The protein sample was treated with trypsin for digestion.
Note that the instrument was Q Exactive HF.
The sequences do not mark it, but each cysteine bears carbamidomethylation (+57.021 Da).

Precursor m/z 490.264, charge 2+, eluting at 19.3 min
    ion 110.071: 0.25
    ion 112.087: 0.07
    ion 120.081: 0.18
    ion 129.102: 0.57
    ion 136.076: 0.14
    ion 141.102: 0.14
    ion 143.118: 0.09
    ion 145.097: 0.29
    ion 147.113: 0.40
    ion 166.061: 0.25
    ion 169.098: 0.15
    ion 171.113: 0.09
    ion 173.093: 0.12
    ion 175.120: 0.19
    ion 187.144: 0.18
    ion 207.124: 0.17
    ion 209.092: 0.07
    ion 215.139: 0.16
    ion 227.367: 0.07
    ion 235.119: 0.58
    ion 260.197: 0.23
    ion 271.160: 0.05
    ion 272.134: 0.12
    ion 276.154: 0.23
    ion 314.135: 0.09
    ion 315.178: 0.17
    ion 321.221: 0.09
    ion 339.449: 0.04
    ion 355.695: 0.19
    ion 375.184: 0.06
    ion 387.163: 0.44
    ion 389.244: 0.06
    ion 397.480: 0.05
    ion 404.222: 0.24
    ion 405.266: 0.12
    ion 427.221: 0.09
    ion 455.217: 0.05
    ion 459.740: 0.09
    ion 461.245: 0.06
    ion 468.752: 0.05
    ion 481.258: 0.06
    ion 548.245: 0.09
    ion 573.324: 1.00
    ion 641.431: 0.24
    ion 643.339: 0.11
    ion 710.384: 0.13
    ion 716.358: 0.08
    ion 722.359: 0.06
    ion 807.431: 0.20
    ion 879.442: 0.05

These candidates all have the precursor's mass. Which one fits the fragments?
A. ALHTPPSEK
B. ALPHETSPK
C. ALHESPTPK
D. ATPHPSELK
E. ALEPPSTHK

Best fit: D
The matched b and y ions number 2 for A, 1 for B, 1 for C, 9 for D and 1 for E.

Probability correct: 99%
Ions assigned:
147.113: y1
260.197: y2
389.244: y3
573.324: y5
710.384: y6
355.695: y6(2+)
807.431: y7
404.222: y7(2+)
173.093: b2
129.102: y1-H2O
145.097: a2
481.258: parent-H2O(2+)
314.135: PSE internal
427.221: PSEL internal
548.245: PHPSE internal
110.071: H immonium